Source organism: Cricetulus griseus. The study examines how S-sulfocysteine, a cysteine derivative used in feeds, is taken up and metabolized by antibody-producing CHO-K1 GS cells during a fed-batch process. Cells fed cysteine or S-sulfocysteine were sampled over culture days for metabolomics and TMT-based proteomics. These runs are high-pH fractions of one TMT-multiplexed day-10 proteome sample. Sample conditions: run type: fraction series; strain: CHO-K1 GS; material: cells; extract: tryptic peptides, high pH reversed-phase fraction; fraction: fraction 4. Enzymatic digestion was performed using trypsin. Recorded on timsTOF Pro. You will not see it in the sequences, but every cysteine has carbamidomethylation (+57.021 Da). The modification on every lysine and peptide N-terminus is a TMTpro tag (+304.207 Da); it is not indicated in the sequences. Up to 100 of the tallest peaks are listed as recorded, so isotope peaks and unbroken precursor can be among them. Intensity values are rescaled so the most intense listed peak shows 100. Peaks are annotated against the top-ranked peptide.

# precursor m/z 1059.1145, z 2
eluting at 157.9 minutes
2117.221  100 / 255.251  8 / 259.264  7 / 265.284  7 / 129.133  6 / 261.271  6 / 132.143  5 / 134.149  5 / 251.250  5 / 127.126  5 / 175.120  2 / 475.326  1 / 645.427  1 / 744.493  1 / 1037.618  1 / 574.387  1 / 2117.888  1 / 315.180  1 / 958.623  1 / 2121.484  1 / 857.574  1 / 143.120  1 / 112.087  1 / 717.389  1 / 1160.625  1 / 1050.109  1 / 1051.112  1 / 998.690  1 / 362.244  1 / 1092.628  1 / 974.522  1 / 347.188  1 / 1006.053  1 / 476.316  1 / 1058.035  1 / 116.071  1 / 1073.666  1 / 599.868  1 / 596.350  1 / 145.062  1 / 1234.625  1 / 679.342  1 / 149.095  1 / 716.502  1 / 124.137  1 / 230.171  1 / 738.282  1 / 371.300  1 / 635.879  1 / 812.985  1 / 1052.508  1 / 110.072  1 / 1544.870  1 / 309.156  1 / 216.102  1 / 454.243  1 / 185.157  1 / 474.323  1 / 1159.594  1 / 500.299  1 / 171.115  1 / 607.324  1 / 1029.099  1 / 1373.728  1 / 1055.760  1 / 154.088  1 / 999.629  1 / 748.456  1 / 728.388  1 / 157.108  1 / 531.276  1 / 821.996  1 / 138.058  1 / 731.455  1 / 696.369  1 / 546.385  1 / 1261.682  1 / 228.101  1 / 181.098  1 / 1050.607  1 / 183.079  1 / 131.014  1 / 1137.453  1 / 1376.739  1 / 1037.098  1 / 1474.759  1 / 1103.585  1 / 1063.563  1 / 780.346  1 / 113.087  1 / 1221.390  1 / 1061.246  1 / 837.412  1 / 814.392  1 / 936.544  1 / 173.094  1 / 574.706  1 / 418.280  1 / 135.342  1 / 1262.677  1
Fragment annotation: y1 +R 175.12, y7 717.39, y10 +SGL 974.52, y13 +GGA 1159.59, y15 +IT 1373.73, b2 +GL 475.33, b3 +V 574.39, b4 +A 645.43, b5 +V 744.49, b6 +I 857.57, b7 +T 958.62, y1-H2O 157.11, y16-NH3(2+) 728.39, a3 546.39, a5 716.50, precursor-H2O(2+) 1050.11, precursor 2117.22, imm R-NH3 112.09, reporter 127.13, reporter 129.13, reporter 132.14, reporter 134.15, precursor-H2O(2+) iso1 1050.61
Call: GLVAVITGGASGLGLATAER
Probability: 60%
Next best: none of these 40%
Precursor neutral mass: 2116.214 Da